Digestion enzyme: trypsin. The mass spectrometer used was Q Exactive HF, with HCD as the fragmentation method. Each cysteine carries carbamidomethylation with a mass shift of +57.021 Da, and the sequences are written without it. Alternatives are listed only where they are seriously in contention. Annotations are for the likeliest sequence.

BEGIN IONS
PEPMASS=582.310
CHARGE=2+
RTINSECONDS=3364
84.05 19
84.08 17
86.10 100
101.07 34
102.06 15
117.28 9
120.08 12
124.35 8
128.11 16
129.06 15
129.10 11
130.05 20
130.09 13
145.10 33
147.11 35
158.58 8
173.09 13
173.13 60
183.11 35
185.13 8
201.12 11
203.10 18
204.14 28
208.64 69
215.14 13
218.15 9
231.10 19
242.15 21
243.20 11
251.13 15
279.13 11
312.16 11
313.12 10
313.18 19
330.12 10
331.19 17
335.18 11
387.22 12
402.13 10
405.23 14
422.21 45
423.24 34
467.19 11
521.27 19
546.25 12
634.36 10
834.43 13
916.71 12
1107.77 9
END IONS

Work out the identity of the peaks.
imm(E-H2O) 84.05 | imm(K-NH3) 84.08 | imm(L/I) 86.10 | imm(E) 102.06 | y(1)-H2O 129.10 | y(1)-NH3 130.09 | y(1) 147.11 | a(2) 173.13 | b(2)-H2O 183.11 | b(2) 201.12 | y(2) 204.14 | b(3)-H2O 312.16 | y(3) 335.18 | y(4) 422.21 | y(5) 521.27 | y(6) 634.36 | y(8) 834.43

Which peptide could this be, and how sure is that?
VTEAEIVSMGK
Match confidence: secure
Runners-up: none

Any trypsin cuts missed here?
No.

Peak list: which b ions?
b2.

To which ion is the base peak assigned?
The peak at m/z 86.10 is imm(L/I): the immonium ion of leucine or isoleucine.